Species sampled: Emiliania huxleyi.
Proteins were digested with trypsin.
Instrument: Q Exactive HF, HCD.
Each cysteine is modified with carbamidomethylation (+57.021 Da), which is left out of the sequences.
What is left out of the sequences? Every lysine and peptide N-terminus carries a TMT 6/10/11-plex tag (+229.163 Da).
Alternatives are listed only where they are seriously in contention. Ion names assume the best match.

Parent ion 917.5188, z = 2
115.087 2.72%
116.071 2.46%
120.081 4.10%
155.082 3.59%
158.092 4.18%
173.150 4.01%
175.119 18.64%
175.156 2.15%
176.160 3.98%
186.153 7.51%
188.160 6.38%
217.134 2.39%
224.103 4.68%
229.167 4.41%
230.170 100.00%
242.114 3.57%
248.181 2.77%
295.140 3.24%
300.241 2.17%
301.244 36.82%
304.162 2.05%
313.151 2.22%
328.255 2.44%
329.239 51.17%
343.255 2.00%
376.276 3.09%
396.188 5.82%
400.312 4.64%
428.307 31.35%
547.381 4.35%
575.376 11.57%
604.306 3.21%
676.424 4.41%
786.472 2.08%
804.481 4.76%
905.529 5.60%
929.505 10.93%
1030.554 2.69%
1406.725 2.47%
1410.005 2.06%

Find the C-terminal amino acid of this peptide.
R, that is, arginine.

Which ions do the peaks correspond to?
imm. F (120.081), int(PG) (155.082), y1-17 (158.092), y1 (175.119), int(PGS-18) (224.103), tag ion (230.170), int(PGS) (242.114), a1 (301.244), y2 (304.162), int(PGSA) (313.151), b1 (329.239), a2 (400.312), b2 (428.307), a3 (547.381), b3 (575.376), b4 (676.424), b5-18 (786.472), b5 (804.481), b6 (905.529), y9 (929.505), y10 (1030.554), y13 (1406.725)

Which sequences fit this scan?
VVFTQTPGSATVLER (confidence 0.99)

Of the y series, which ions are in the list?
y1, y2, y9, y10 and y13.